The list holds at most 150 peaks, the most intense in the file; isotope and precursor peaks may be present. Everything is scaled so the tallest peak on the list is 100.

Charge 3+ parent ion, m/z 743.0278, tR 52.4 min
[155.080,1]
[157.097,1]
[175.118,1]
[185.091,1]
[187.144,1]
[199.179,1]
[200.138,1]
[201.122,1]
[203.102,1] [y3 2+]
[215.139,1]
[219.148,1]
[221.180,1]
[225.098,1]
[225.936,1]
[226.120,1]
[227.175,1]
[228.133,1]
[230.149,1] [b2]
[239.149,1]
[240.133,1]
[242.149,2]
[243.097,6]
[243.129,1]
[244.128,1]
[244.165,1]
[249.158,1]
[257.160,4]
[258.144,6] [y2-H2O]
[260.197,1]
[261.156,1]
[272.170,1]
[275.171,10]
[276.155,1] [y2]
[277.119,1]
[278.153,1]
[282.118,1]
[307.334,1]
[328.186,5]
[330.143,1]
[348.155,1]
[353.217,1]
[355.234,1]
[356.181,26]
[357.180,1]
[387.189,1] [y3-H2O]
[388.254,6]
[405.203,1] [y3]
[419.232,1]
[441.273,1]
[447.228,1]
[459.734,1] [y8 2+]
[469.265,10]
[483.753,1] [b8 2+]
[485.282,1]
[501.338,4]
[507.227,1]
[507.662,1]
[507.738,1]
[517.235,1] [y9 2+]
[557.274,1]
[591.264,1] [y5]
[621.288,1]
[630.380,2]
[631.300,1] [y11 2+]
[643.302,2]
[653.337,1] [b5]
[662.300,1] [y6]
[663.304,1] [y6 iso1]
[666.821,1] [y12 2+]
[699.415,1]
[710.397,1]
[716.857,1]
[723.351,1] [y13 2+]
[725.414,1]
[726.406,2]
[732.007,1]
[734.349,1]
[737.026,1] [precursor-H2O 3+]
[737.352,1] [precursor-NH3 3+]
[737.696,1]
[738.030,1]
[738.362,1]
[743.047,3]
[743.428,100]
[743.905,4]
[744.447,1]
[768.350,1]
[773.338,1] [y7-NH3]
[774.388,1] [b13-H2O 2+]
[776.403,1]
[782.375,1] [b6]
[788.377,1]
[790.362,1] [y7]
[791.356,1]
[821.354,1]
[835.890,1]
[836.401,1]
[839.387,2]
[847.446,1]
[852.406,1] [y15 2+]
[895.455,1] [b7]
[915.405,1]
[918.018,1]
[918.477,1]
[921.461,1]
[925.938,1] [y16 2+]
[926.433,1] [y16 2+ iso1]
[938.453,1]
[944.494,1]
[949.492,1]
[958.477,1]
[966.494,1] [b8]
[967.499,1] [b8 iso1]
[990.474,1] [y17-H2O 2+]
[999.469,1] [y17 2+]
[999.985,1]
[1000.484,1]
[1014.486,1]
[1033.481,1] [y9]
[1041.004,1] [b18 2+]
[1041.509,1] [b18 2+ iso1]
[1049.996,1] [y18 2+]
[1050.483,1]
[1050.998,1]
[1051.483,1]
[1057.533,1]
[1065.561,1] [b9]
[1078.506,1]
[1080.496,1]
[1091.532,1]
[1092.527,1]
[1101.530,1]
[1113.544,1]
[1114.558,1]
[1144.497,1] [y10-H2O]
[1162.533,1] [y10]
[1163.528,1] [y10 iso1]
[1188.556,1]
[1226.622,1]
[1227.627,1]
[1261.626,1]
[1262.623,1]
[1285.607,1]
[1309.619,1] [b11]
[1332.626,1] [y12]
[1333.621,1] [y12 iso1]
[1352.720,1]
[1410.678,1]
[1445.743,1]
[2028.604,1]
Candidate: KTFFEELAVEDKQAGEEEK - firm
Modifications: none | Molecular formula: C98H151N23O36 | Precursor mass error: -3.4 ppm | Share of listed intensity explained: 10% | Cleavages seen: 17 of 18 | From protein: ATP-binding cassette sub-family F member 1 (ABCF1, Q8NE71) | Protein's organism: Homo sapiens | Order not fixed by the main ion series: G15-E16

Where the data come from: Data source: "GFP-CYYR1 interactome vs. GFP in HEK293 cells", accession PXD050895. The sample derives from Homo sapiens. Experimental condition: strain: HEK293; material: cell lysate; extract: GFP-Trap affinity pull-down. The enzyme used for digestion was trypsin. Instrument: Q Exactive HF-X, HCD.